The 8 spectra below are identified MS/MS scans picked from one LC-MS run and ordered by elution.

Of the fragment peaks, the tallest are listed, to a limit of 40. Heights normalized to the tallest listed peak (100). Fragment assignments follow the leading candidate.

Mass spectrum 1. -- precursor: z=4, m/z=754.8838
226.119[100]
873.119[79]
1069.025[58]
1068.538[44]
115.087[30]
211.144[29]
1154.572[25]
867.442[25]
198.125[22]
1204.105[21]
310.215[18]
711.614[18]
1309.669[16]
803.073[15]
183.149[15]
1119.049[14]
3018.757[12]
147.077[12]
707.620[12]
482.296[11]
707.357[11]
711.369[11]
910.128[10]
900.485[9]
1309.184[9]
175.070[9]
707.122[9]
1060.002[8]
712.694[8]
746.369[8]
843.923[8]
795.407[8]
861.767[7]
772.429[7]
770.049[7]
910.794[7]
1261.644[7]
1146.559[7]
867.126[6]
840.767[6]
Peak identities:
m/z 772.429: y6
m/z 900.485: y7 +Q
m/z 843.923: y13^2
m/z 1068.538: y17^2
m/z 712.694: y17^3
m/z 1119.049: y18^2 +T
m/z 746.369: y18^3
m/z 1154.572: y19^2 +A
m/z 770.049: y19^3
m/z 1204.105: y20^2 +V
m/z 803.073: y20^3
m/z 840.767: y21^3 +L
m/z 1309.184: y22^2 +P
m/z 873.119: y22^3
m/z 711.369: y24^4 +PQ
m/z 175.070: b2 +SS
m/z 1060.002: y17-17^2
m/z 147.077: a2
m/z 310.215: internal PLV
m/z 482.296: internal PLVAT
m/z 711.614: y24^4 M+1
Plausible peptides:
- SSPQPLVATPSQHHHQQQQQQQQQIK (prob. 90%)
Backbone bonds with an ion: 10 of 25 | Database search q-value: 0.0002 | Protein: CXXC-type zinc finger protein 1 (Cxxc1, Q9CWW7) | Residues: 142-167

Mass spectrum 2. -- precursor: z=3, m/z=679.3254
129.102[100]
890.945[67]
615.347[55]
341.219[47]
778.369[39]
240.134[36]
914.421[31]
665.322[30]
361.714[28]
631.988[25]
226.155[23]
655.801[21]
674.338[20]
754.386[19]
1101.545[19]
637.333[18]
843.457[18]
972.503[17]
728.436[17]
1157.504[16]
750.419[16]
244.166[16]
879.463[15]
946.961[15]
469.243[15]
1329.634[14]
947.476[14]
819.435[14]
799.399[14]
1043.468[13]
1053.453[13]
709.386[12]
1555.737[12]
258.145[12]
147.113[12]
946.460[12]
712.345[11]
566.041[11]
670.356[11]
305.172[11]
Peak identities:
m/z 147.113: y1 +K
m/z 244.166: y2 +P
m/z 341.219: y3 +P
m/z 670.356: y6 +QNS
m/z 799.399: y7 +E
m/z 914.421: y8 +D
m/z 1043.468: y9 +E
m/z 1157.504: y10 +N
m/z 637.333: b5
m/z 750.419: b6 +L
m/z 879.463: b7 +E
m/z 129.102: y1-18
m/z 226.155: y2-18
Plausible peptides:
- HKEELLENEDEQNSPPK (prob. 99%)
Backbone bonds with an ion: 10 of 16 | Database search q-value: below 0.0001 | Protein: Sister chromatid cohesion protein PDS5 homolog B (Pds5b, Q4VA53) | Residues: 1268-1284

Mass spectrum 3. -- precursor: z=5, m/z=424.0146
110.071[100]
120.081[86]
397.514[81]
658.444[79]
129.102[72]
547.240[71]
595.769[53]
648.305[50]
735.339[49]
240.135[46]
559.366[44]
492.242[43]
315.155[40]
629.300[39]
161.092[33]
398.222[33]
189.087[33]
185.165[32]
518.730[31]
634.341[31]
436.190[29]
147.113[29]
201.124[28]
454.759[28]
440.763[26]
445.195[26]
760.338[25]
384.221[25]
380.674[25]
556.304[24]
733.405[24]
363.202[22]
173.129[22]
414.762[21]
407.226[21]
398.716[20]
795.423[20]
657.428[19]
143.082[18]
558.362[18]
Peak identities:
m/z 363.202: y3 +TSR
m/z 492.242: y4 +E
m/z 629.300: y5 +H
m/z 315.155: y5^2
m/z 760.338: y6 +M
m/z 380.674: y6^2
m/z 445.195: y7^2 +E
m/z 518.730: y8^2 +F
m/z 547.240: y9^2 +G
m/z 595.769: y10^2 +P
m/z 397.514: y10^3
m/z 407.226: b7^2
m/z 436.190: y7-18^2
m/z 240.135: b2-18
m/z 795.423: b7-18
m/z 398.222: b7-18^2
m/z 454.759: b8-18^2
m/z 161.092: internal TS-28
m/z 189.087: internal TS
m/z 110.071: H immonium
m/z 120.081: F immonium
Plausible peptides:
- EKPAIHHIPGFEMHETSR (prob. 99%)
Backbone bonds with an ion: 9 of 17 | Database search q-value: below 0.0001 | Protein: Dysferlin (Dysf, Q9ESD7) | Residues: 1290-1307

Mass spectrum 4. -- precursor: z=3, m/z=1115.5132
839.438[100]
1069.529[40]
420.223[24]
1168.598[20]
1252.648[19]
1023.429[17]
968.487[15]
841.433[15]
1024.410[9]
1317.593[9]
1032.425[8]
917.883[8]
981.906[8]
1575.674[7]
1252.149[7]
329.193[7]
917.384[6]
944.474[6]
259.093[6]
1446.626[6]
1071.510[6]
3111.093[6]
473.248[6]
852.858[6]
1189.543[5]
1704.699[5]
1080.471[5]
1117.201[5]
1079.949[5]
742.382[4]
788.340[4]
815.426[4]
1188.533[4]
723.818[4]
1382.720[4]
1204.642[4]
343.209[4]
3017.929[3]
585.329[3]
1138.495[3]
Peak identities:
m/z 329.193: y3 +PGR
m/z 473.248: y5 +GS
m/z 742.382: y8 +PTA
m/z 839.438: y9 +P
m/z 420.223: y9^2
m/z 968.487: y10 +E
m/z 1069.529: y11 +T
m/z 1168.598: y12 +V
m/z 1382.720: y14 +TL
m/z 585.329: b5
m/z 815.426: b7 +TE
m/z 944.474: b8 +E
m/z 1188.533: b10 +DE
m/z 1317.593: b11 +E
m/z 1446.626: b12 +E
m/z 723.818: b12^2
m/z 1575.674: b13 +E
m/z 788.340: b13^2
m/z 1704.699: b14 +E
m/z 852.858: b14^2
m/z 917.384: b15^2 +E
m/z 981.906: b16^2 +E
m/z 1032.425: b17^2 +T
m/z 1138.495: b19^2 +LV
m/z 1023.429: b17-18^2
m/z 1079.949: b18-18^2
m/z 1080.471: b18-17^2
m/z 259.093: internal EE
m/z 917.883: b15^2 M+1
m/z 1189.543: b10 M+1
Plausible peptides:
- RVTLDTEEDEEEEEEETLVTEPPTAGSPGR (prob. 99%)
Backbone bonds with an ion: 18 of 29 | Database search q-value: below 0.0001 | Protein: Fibulin-2 (Fbln2, P37889) | Residues: 266-295

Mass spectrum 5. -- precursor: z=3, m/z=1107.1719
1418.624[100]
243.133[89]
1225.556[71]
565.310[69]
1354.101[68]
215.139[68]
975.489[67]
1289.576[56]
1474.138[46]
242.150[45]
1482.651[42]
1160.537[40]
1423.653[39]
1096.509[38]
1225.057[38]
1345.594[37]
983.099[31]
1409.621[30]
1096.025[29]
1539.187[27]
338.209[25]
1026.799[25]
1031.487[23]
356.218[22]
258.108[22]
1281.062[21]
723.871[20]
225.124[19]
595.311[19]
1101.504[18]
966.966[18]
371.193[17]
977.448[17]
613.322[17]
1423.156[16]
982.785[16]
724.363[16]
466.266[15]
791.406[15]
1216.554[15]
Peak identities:
m/z 565.310: y5
m/z 791.406: y7 +PE
m/z 975.489: y9 +PS
m/z 723.871: y13^2
m/z 966.966: y17^2
m/z 1031.487: y18^2 +E
m/z 1096.025: y19^2 +E
m/z 1160.537: y20^2 +E
m/z 1225.057: y21^2 +E
m/z 1289.576: y22^2 +E
m/z 1354.101: y23^2 +E
m/z 1418.624: y24^2 +E
m/z 1482.651: y25^2 +Q
m/z 1539.187: y26^2 +L
m/z 243.133: b2 +EL
m/z 356.218: b3 +L
m/z 613.322: b5 +QE
m/z 1216.554: y21-17^2
m/z 1281.062: y22-17^2
m/z 1345.594: y23-17^2
m/z 1409.621: y24-18^2
m/z 1474.138: y25-17^2
m/z 225.124: b2-18
m/z 338.209: b3-18
m/z 466.266: b4-18
m/z 595.311: b5-18
m/z 215.139: a2
m/z 1101.504: prec-17^3
m/z 242.150: internal LQ
m/z 258.108: internal QE
m/z 371.193: internal LQE
m/z 1225.556: y21^2 M+1
Plausible peptides:
- ELLQEEEEEEEEEDILSRDPSPEPPSHK (prob. 99%)
Backbone bonds with an ion: 14 of 27 | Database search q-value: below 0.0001 | Protein: Prolyl 3-hydroxylase 3 (P3h3, Q8CG70) | Residues: 685-712

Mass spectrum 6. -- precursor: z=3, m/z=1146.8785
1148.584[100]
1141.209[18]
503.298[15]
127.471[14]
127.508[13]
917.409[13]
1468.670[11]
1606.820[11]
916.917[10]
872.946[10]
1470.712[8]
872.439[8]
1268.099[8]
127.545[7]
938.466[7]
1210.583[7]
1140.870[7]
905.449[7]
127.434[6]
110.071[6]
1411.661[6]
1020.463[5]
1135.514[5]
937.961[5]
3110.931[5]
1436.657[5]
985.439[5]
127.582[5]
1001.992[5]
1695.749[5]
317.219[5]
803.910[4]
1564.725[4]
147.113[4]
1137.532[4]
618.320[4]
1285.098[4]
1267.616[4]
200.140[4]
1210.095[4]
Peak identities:
m/z 147.113: y1 +K
m/z 317.219: y3 +GI
m/z 503.298: y4 +W
m/z 618.320: y5 +D
m/z 905.449: y8 +ATD
m/z 1020.463: y9 +D
m/z 1436.657: y13
m/z 1564.725: y14 +Q
m/z 1695.749: y15 +M
m/z 916.917: y16^2 +H
m/z 985.439: y17^2 +H
m/z 1606.820: b14
m/z 803.910: b14^2
m/z 872.439: b15^2 +H
m/z 937.961: b16^2 +M
m/z 1001.992: b17^2 +Q
m/z 1210.095: b21^2
m/z 1267.616: b22^2 +D
m/z 1468.670: b26^2
m/z 200.140: a2
m/z 1140.870: prec-18^3
m/z 1141.209: prec-17^3
m/z 110.071: H immonium
m/z 872.946: b15^2 M+1
m/z 938.466: b16^2 M+1
Plausible peptides:
- NLSQILSDREEIAHHMQSTLDDATDDWGIK (prob. 90%)
Backbone bonds with an ion: 11 of 29 | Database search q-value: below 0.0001 | Protein: Stomatin (Stom, P54116) | Residues: 159-188

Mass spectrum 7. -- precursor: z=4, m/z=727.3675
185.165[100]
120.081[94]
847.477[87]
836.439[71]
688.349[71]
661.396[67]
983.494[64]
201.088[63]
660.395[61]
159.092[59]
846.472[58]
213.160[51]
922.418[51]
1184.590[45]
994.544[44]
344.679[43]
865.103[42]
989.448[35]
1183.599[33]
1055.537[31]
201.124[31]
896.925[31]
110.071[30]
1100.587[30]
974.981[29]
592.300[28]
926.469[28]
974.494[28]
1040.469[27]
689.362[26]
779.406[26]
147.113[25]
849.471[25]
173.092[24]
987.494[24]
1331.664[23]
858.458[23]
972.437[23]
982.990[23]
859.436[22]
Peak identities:
m/z 147.113: y1 +K
m/z 688.349: y6
m/z 344.679: y6^2
m/z 858.458: y8 +GL
m/z 987.494: y9 +E
m/z 1100.587: y10 +L
m/z 836.439: y15^2
m/z 1055.537: y18^2 +HWD
m/z 865.103: y22^3
m/z 926.469: y24^3 +AL
m/z 201.088: b2 +EA
m/z 779.406: b7-18
m/z 173.092: a2
m/z 110.071: H immonium
m/z 159.092: W immonium
Plausible peptides:
- EALPSWLHWDPHSHILEGLPLDTDK (prob. 90%)
Backbone bonds with an ion: 10 of 24 | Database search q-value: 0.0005 | Protein: Dystroglycan 1 (Dag1, Q62165) | Residues: 100-124

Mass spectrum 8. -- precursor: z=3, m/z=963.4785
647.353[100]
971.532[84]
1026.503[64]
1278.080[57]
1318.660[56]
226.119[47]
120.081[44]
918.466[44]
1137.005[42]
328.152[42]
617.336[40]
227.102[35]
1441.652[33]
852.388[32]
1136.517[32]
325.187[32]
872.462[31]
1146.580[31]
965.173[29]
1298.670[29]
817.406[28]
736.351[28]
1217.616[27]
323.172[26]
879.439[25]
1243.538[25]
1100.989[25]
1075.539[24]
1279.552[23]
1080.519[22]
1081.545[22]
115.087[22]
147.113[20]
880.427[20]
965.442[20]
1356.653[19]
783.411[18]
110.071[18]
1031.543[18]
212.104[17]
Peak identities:
m/z 147.113: y1 +K
m/z 617.336: y5
m/z 817.406: y7 +AE
m/z 918.466: y8 +T
m/z 1031.543: y9 +L
m/z 1146.580: y10 +D
m/z 1217.616: y11 +A
m/z 1318.660: y12 +T
m/z 879.439: b9
m/z 1026.503: b10 +F
m/z 736.351: b14^2
m/z 1081.545: y20-18^2
m/z 110.071: H immonium
m/z 120.081: F immonium
Plausible peptides:
- GETHQGVGLFPSNFVTADLTAEPEMIK (prob. 90%)
Backbone bonds with an ion: 11 of 26 | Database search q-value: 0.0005 | Protein: Signal transducing adapter molecule 1 (Stam, P70297) | Residues: 250-276
Probable second peptide in the scan: NPLPPQPQVPETPWADEGGSVYHLTDEDFDQFVK, 4+, precursor 963.96. Ions: b2 212.104, b3 325.187, b6 647.353, y6 783.411, b8 872.462, b9 971.532, b12 1298.670

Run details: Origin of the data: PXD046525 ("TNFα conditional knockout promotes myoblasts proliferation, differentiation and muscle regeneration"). The sample is from Mus musculus. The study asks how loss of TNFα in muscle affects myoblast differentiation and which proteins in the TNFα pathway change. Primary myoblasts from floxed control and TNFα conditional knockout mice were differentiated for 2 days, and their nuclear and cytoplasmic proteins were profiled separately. Sample conditions: material: primary myoblasts; genotype: floxed control (Tnf flox); time: 2 days differentiation; extract: nuclear protein fraction. Enzymatic digestion was performed using trypsin. Mass spectrometer: Orbitrap Exploris 480. Fragmentation method: HCD.